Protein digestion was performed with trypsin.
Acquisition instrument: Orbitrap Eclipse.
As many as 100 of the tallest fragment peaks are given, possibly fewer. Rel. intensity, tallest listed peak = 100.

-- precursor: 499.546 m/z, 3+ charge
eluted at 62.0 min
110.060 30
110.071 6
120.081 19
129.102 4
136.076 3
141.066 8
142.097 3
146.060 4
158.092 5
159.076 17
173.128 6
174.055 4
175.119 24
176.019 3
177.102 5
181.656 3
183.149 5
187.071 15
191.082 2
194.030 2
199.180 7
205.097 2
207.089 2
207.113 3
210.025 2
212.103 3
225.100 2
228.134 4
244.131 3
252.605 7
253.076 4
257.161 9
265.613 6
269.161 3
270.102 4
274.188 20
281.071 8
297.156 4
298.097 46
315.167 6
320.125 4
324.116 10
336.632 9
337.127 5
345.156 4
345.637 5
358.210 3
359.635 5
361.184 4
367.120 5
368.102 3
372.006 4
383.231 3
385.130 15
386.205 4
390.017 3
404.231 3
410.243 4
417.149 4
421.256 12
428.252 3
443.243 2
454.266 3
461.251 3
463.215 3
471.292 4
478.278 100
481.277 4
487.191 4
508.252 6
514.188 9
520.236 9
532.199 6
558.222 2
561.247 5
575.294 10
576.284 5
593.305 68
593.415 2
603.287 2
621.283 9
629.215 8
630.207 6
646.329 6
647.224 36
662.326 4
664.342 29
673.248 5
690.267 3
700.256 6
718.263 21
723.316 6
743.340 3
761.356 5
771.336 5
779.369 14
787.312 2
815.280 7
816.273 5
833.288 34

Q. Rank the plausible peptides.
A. C[Carbamidomethyl]HSFDADADGFVR
Confidence: 0.99
Lower-ranked matches: nothing close

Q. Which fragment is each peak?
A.
| m/z | ion |
|---|---|
| 110.071 | imm(H) |
| 120.081 | imm(F) |
| 158.092 | y(1)-NH3+ |
| 159.076 | int. DA-CO |
| 175.119 | y(1)+ |
| 177.102 | int. GF-CO |
| 187.071 | int. DA |
| 205.097 | int. GF |
| 207.089 | int. HS-H2O |
| 225.100 | int. HS |
| 257.161 | y(2)-NH3+ |
| 270.102 | a(2)+ |
| 274.188 | y(2)+ |
| 297.156 | y(5)++ |
| 298.097 | b(2)+ |
| 320.125 | int. DGF |
| 324.116 | b(5)++ |
| 359.635 | b(6)++ |
| 367.120 | b(3)-H2O+ |
| 385.130 | b(3)+ |
| 404.231 | y(3)-NH3+ |
| 417.149 | b(7)++ |
| 421.256 | y(3)+ |
| 461.251 | y(4)-NH3+ |
| 478.278 | y(4)+ |
| 487.191 | int. HSFD |
| 514.188 | b(4)-H2O+ |
| 532.199 | b(4)+ |
| 575.294 | y(5)-H2O+ |
| 576.284 | y(5)-NH3+ |
| 593.305 | y(5)+ |
| 629.215 | b(5)-H2O+ |
| 646.329 | y(6)-H2O+ |
| 647.224 | b(5)+ |
| 664.342 | y(6)+ |
| 690.267 | a(6)+ |
| 700.256 | b(6)-H2O+ |
| 718.263 | b(6)+ |
| 761.356 | y(7)-H2O+ |
| 779.369 | y(7)+ |
| 815.280 | b(7)-H2O+ |
| 833.288 | b(7)+ |

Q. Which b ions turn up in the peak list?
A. b2, b3, b4, b5, b6 and b7.

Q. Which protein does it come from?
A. Probable multifunctional mycocerosic acid synthase membrane-associated Mas (mas, I6Y231), residues 228 to 240.

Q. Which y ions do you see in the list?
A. y1, y2, y3, y4, y5, y6 and y7.